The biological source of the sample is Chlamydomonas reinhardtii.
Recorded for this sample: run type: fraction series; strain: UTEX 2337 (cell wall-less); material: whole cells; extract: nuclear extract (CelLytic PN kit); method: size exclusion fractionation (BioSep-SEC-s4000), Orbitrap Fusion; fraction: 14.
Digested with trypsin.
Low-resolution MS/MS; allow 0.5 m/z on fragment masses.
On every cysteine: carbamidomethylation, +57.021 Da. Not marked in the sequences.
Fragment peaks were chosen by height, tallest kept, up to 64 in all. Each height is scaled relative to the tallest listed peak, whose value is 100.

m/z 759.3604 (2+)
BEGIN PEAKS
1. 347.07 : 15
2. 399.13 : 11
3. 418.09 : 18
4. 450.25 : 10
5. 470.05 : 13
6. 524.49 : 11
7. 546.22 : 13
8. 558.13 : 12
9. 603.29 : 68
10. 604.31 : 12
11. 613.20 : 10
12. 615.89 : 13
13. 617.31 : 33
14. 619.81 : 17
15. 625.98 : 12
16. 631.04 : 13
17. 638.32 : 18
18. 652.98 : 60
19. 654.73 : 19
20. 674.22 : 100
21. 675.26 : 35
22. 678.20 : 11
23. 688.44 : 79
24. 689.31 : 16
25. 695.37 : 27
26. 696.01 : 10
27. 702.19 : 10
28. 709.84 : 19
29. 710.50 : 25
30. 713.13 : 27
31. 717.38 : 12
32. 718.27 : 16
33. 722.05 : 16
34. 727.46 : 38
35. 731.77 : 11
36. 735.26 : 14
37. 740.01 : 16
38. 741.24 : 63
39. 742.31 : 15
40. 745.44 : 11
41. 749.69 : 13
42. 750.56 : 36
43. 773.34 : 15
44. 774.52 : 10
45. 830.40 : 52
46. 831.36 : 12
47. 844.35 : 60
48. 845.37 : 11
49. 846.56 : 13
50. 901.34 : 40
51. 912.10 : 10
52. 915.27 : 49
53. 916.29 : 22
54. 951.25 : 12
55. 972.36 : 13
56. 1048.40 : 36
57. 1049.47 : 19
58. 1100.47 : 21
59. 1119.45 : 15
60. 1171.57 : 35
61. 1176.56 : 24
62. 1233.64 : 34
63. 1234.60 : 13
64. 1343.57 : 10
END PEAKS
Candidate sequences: {"AAAAGGAM(+15.99)AGVAGGAAGDR": "99%"}
PTMs: oxidation on M8
Elemental formula: C59H100N22O23S
Calculated monoisotopic mass: 1516.7052 Da
Precursor error: +0.7 ppm
Cleavages seen: 14 of 18
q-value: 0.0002
Protein match: ELYS-like domain-containing protein (CHLRE_16g683437v5, A0A2K3CU26)
Measured neutral mass: 1516.706 Da
Ion assignments:
- 347.07: y3
- 418.09: y4
- 546.22: y6
- 603.29: y7
- 674.22: y8
- 773.34: y9
- 830.40: y10
- 901.34: y11
- 1048.40: y12
- 1119.45: y13
- 1176.56: y14
- 1233.64: y15
- 652.98: y16^2
- 399.13: b6
- 617.31: b8
- 745.44: b10
- 844.35: b11
- 915.27: b12
- 972.36: b13
- 1100.47: b15
- 1171.57: b16
- 1343.57: b18
- 688.44: y17^2 or b9
- 750.56: precursor-18^2
- 604.31: y7 M+1
- 675.26: y8 M+1
- 831.36: y10 M+1
- 845.37: b11 M+1
- 916.29: b12 M+1
- 1049.47: y12 M+1
- 1234.60: y15 M+1